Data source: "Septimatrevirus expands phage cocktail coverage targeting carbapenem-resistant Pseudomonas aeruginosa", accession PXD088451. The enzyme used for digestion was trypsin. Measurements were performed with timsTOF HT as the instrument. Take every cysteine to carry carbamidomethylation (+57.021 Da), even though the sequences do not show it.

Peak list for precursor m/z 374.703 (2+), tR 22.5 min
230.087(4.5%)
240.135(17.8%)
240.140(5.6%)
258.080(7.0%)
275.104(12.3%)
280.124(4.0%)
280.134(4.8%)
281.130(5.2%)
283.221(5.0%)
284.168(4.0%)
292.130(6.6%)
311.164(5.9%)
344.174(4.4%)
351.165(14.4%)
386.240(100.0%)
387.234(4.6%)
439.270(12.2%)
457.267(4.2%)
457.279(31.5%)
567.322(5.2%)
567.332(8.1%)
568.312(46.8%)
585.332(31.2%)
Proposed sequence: YQAPAAK [0.98]
Modifications: none
Formula: C34H53N9O10
Explained intensity: 71%
Backbone bonds with an ion: 3 of 6
Residues whose order the peaks leave open: P4-K7
Explained peaks: 240.14 = internal APA; 275.10 = b2-17; 292.13 = b2; 386.24 = y4; 457.28 = y5; 568.31 = y6-17; 585.33 = y6